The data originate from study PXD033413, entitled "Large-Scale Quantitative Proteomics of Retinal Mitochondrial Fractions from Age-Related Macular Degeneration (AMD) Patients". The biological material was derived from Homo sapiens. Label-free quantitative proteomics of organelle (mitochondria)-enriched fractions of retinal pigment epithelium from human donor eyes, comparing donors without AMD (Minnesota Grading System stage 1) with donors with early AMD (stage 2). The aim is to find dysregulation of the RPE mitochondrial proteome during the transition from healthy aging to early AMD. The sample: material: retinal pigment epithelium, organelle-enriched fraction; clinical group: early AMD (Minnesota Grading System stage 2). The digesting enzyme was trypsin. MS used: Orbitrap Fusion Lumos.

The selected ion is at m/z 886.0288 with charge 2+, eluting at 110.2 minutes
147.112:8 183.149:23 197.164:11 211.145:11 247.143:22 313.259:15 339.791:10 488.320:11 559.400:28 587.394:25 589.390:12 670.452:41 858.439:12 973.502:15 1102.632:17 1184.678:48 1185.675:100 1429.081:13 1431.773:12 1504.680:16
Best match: KIVFVPGC(+57.02)SIPLTIVK
Certainty: high
Modifications: carbamidomethylation on C8; Chemical formula: C84H143N19O20S; Calculated monoisotopic mass: 1770.0477 Da; Precursor mass error: -2.7 ppm; Matched intensity: 39%; Bonds covered: 4 of 15; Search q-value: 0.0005; Protein match: Arginine--tRNA ligase, cytoplasmic (RARS1, P54136); Measured neutral mass: 1770.043 Da
Peak annotations: 147.11: y(1); 313.26: a(3); 488.32: b(4); 559.40: a(5); 587.39: b(5); 670.45: y(6); 1184.68: y(11)